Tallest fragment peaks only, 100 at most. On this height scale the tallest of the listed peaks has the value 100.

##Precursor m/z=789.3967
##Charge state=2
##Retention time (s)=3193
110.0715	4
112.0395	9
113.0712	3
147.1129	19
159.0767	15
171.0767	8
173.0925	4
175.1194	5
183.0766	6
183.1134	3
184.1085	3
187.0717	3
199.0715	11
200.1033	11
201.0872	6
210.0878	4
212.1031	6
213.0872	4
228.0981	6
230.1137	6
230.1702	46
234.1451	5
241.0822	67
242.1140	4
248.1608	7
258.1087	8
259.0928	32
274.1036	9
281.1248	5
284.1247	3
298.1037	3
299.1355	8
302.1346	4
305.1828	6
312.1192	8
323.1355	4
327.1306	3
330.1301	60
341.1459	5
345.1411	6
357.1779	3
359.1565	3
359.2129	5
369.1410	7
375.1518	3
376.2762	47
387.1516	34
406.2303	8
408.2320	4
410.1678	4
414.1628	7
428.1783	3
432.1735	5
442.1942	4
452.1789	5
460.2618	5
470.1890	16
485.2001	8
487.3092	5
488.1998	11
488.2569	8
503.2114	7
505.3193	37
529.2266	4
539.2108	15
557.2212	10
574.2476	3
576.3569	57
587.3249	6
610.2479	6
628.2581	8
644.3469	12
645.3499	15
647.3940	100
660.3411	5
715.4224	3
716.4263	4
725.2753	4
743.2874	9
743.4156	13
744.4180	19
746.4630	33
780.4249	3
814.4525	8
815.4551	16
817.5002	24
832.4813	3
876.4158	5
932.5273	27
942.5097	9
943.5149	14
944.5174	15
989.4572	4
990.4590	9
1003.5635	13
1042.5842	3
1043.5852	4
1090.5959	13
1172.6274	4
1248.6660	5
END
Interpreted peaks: 376.2762 -> y1 +K(+229.16), 505.3193 -> y2 +E, 576.3569 -> y3 +A, 647.3940 -> y4 +A, 746.4630 -> y5 +V, 817.5002 -> y6 +A, 932.5273 -> y7 +D, 1003.5635 -> y8 +A, 1090.5959 -> y9 +S, 1248.6660 -> y11 +GT, 259.0928 -> b2 +(+42.01)-SE, 330.1301 -> b3 +A, 387.1516 -> b4 +G, 488.1998 -> b5 +T, 487.3092 -> y2-H2O, 587.3249 -> y10-H2O++, 241.0822 -> b2-H2O, 312.1192 -> b3-H2O, 369.1410 -> b4-H2O, 470.1890 -> b5-H2O, 557.2212 -> b6-H2O, 628.2581 -> b7-H2O, 743.2874 -> b8-H2O, 302.1346 -> a3, 359.1565 -> a4, 159.0767 -> internal-GT, 173.0925 -> internal-EA-CO, 183.0766 -> internal-EA-H2O, 187.0717 -> internal-AD, 201.0872 -> internal-EA, 212.1031 -> internal-AGT-H2O, 230.1137 -> internal-AGT, 258.1087 -> internal-EAG, 274.1036 -> internal-SAD, 345.1411 -> internal-SADA, 357.1779 -> internal-ADAV, 375.1518 -> internal-TSAD, 230.1702 -> intact tag
Peptide: (+42.01)-SEAGTSADAVAAEK(+229.16)
How sure: near certain, 99%
Chemical formula: C62[13C]4H109N16[15N]O27
Calculated mass: 1576.7783 Da
Error: +0.3 ppm
Bonds covered: 12 of 13
Residues the ladder does not order: S1-E2

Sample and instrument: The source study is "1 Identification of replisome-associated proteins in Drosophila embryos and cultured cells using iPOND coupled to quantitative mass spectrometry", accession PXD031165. The analysed material came from Drosophila melanogaster. Sample conditions: extract: iPOND streptavidin pull-down of EdU-labelled nascent chromatin; multiplexed conditions: EdU pulse and thymidine chase replicates. The peptides come from proteins digested with trypsin. Spectra were acquired by HCD fragmentation.